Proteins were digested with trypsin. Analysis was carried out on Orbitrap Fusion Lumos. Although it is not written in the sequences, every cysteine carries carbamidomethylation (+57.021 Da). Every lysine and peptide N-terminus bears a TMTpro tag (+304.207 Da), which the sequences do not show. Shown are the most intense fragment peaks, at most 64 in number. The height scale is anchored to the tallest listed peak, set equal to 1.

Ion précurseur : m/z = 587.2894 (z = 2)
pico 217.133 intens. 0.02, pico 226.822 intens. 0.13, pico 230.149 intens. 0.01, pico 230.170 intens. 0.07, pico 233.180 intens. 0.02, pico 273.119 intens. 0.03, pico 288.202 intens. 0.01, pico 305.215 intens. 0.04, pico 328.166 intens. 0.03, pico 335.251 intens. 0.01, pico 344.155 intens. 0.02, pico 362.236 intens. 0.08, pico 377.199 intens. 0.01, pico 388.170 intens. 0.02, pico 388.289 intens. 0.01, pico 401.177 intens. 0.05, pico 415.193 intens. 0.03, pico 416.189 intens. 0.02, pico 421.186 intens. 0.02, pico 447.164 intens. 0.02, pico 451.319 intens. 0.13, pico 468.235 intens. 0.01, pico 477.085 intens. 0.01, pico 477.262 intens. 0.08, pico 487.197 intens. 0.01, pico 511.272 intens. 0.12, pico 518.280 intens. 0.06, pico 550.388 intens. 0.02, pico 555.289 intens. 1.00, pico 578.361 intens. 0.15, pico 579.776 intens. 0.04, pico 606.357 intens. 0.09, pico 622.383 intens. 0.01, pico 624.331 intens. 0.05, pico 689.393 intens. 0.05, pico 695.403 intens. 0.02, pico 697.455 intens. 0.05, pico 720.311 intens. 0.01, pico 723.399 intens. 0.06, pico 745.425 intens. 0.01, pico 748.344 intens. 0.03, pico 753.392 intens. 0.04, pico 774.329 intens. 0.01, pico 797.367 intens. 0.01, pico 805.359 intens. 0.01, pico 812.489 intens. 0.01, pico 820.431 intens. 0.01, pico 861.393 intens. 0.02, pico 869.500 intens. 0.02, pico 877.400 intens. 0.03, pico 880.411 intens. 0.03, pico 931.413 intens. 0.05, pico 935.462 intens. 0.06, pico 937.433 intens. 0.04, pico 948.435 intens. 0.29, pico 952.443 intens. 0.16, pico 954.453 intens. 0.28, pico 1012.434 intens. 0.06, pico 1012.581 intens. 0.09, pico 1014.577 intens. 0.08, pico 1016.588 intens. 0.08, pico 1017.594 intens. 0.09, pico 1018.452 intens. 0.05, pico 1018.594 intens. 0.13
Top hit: GPFM(ox)MDR 0.85; or other 0.15
Elemental formula: C44[13C]7H81N11[15N]2O14S2
Precursor error: -0.0 ppm
Matched intensity: 37%
Bond coverage: 3 of 6
Order not shown by the fragments: P2-F3, M5-R7
Fragment ions: {"555.29": "prec-CH4SO(2+)", "578.36": "a3", "606.36": "b3", "362.24": "b1", "935.46": "b6-CH4SO", "689.39": "b4-CH4SO", "753.39": "b4", "305.22": "intact tag", "273.12": "y2-NH3", "748.34": "y6-CH4SO", "421.19": "y3", "820.43": "b5-CH4SO"}